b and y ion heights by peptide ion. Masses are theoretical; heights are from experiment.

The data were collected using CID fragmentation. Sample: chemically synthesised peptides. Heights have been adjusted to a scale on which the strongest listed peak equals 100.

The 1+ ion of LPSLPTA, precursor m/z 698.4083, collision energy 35
211.1441 (6) b2
288.1554 (83) y3
298.1761 (50) b3
401.2395 (15) y4
411.2602 (100) b4
488.2715 (6) y5
508.3130 (8) b5
585.3243 (43) y6
609.3607 (23) b6

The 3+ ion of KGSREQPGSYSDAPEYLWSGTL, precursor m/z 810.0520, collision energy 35
290.1711 (2) y3
343.6826 (4) b6(2+)
377.2031 (3) y4
464.2358 (3) b9(2+)
545.7675 (14) b10(2+)
558.2994 (1) b5
563.2824 (12) y5
589.2834 (4) b11(2+)
646.7969 (22) b12(2+)
676.3665 (4) y6
682.3155 (47) b13(2+)
686.3580 (4) b6
730.8419 (3) b14(2+)
783.4108 (3) b7
795.3632 (8) b15(2+)
839.4298 (3) y7
876.8948 (19) b16(2+)
933.4368 (61) b17(2+)
1026.4766 (100) b18(2+)
1065.5251 (10) y9
1069.9926 (44) b19(2+)
1098.5033 (24) b20(2+)
1136.5623 (3) y10
1149.0271 (24) b21(2+)
1150.5270 (15) y21(2+)
1338.6212 (2) y12

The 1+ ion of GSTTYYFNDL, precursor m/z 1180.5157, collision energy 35
361.1718 (2) y3
508.2402 (10) y4
510.2195 (5) b5
671.3035 (73) y5
673.2828 (21) b6
820.3512 (28) b7
834.3668 (32) y6
934.3941 (20) b8
935.4146 (19) y7
1036.4622 (13) y8
1049.4210 (100) b9